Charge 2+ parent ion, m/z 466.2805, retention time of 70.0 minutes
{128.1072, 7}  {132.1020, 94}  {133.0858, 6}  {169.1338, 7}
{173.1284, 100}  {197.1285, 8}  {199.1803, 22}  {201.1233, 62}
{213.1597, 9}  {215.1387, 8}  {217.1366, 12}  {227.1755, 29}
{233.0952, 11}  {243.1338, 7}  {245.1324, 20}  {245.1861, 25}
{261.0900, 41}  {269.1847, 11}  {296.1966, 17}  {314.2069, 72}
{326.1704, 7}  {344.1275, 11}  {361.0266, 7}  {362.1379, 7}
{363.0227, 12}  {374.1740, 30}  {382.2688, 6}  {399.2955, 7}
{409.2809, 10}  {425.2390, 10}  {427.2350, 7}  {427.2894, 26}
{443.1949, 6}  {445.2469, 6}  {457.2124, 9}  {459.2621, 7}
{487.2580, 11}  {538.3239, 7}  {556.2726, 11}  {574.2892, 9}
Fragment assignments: {"a2": 173.1284, "y1": 132.1020, "b3": 314.2069, "b2": 201.1233, "internal-ME": 261.0900, "internal-IME": 374.1740, "y2-H2O": 227.1755, "b4": 427.2894, "y2": 245.1861, "internal-IM": 245.1324, "b3-H2O": 296.1966, "internal-IM-CO": 217.1366, "internal-ME-CO": 233.0952, "y4-H2O": 487.2580, "b4-H2O": 409.2809, "internal-VL": 213.1597, "internal-EL-CO": 215.1387, "internal-EL": 243.1338, "a4": 399.2955}
Possible identities:
1) TVLIMELI [highly likely, 95%]
Modifications: none; Molecular formula: C43H78N8O12S; Calculated mass: 930.5460 Da; Precursor mass error: +0.5 ppm; Organism: Mus musculus; Measured neutral mass: 930.546 Da; Specificity: one end was not made by the enzyme

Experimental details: Organism of origin: Mus musculus. Recorded for this sample: material: kidney mitochondrial membranes; genotype: Ndufs4 knockout (-/-); health: Leigh syndrome model; time: age 4-5 weeks. Proteins were proteolysed with trypsin. The instrument in this experiment was Q Exactive HF; ions were fragmented by HCD.